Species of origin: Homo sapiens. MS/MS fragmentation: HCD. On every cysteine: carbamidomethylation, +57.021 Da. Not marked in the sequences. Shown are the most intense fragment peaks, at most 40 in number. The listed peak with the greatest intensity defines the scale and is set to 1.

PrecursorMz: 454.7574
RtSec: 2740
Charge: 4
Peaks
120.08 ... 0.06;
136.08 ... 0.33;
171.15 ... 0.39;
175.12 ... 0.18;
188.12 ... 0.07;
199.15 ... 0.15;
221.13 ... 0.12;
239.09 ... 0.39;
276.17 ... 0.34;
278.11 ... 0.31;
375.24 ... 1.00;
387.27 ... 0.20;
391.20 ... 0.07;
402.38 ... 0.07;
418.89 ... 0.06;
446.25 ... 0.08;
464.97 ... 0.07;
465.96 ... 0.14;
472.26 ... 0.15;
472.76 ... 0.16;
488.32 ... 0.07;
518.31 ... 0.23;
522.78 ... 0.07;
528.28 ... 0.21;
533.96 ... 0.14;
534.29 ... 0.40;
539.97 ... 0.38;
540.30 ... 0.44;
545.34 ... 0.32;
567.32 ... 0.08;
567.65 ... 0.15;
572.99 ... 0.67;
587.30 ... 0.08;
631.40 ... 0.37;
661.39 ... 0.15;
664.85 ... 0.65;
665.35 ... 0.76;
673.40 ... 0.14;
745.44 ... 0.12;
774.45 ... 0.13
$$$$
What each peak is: 175.12: y1+ +R | 276.17: y2+ +T | 375.24: y3+ +V | 188.12: y3++ | 488.32: y4+ +L | 545.34: y5+ +G | 673.40: y6+ +Q | 774.45: y7+ +T | 539.97: y14+++ | 572.99: y15+++ +V | 199.15: b2+ +VV | 472.26: b8++ | 664.85: b12++ | 171.15: a2+ | 472.76: b8++ iso1 | 540.30: y14+++ iso1 | 665.35: b12++ iso1
Peptide candidates:
- VVEDHILHVTQGLVTR - 99%
Modified residues: none
Formula: C80H134N24O24
Intensity explained: 61%
Bonds covered: 10 of 15
Source protein: Exocyst complex component 6 (EXOC6, Q8TAG9)
Taxon: Homo sapiens